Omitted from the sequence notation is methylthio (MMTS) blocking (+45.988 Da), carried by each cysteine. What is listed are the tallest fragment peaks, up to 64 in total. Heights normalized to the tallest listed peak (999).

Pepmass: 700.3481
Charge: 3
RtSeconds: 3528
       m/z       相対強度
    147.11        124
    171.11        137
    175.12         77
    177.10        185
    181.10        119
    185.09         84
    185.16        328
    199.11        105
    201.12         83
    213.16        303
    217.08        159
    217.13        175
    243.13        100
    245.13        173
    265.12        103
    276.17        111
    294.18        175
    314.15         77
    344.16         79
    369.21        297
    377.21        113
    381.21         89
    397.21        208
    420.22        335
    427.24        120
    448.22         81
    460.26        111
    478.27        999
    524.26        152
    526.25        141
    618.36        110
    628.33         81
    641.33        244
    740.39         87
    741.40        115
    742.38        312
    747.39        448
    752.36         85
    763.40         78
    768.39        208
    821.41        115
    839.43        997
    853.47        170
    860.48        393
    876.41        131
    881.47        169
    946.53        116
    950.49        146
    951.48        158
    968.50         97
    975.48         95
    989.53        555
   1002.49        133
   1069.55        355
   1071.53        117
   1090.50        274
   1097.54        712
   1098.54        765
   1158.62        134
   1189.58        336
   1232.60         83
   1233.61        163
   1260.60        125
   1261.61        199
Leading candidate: GFYRPFISEYPTYPSFK
Assignment confidence: 0.99
Modifications: none
Elemental formula: C104H139N21O26
Bonds covered: 12 of 16
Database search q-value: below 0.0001
Protein match: Uncharacterized protein LOC103524647 isoform X1 (LOC103524647, A0A1S3DUM4)
Neutral mass: 2098.022 Da
Ion assignments:
147.11 → y1
294.18 → y2
381.21 → y3
478.27 → y4
641.33 → y5
742.38 → y6
839.43 → y7
420.22 → y7^2+
1002.49 → y8
524.26 → b4
768.39 → b6
881.47 → b7
968.50 → b8
1097.54 → b9
1260.60 → b10
460.26 → y4-H2O
821.41 → y7-H2O
950.49 → b8-H2O
177.10 → a2
740.39 → a6
853.47 → a7
1069.55 → a9
1232.60 → a10
171.11 → internal PT-CO
181.10 → internal PT-H2O
185.09 → internal PS
199.11 → internal PT
201.12 → internal IS
217.08 → internal SE
217.13 → internal PF-CO
245.13 → internal PF
265.12 → internal TY
951.48 → b8-H2O M+1
1098.54 → b9 M+1

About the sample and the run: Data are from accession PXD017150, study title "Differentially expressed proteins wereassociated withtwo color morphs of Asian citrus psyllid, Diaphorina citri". Sample origin: Diaphorina citri. Digested with trypsin. Source instrument: Q Exactive.